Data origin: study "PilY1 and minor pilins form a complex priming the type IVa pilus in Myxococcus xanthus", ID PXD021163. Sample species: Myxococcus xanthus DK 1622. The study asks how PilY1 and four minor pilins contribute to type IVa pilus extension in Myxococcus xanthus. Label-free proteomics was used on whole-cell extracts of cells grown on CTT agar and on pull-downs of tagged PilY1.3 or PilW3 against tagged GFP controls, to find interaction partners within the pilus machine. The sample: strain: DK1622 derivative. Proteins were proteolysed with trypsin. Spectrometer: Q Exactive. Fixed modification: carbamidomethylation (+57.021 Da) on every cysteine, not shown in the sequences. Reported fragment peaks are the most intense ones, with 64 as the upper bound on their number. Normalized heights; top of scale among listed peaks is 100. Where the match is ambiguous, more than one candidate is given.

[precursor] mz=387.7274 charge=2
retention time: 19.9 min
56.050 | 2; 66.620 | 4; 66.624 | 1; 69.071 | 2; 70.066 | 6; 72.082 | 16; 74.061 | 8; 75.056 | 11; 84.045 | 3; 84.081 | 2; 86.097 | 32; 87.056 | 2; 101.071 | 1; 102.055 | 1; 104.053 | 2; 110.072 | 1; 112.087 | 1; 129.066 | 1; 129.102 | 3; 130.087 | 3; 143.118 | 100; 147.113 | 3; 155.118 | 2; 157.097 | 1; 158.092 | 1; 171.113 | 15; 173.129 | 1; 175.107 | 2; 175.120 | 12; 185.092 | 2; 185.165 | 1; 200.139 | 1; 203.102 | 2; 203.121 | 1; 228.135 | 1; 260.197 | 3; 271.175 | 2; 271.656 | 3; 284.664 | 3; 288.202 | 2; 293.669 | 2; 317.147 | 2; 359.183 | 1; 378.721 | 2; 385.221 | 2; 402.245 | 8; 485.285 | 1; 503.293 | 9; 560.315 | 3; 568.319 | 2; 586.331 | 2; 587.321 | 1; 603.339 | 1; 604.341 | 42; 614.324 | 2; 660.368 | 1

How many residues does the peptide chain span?
7 residues.

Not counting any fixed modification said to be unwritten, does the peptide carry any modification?
Modifications to report: none.

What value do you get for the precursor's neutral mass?
Computed: 773.440 Da. Method: (m/z − 1.00728) × 2.

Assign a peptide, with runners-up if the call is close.
GITTNIR, 0.99

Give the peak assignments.
74.061 -> Imm-T, 86.097 -> Imm-L/I, 87.056 -> Imm-N, 112.087 -> Imm-R-NH3, 143.118 -> a2, 158.092 -> y1-NH3, 171.113 -> b2, 175.107 -> int TT-CO, 175.120 -> y1, 185.092 -> int TT-H2O, 200.139 -> int NI-CO, 203.102 -> int TT, 228.135 -> int NI, 271.175 -> y2-NH3, 288.202 -> y2, 293.669 -> y5-H2O^2+, 317.147 -> int TTN, 378.721 -> prec-H2O^2+, 385.221 -> y3-NH3, 402.245 -> y3, 485.285 -> y4-H2O, 503.293 -> y4, 586.331 -> y5-H2O, 604.341 -> y5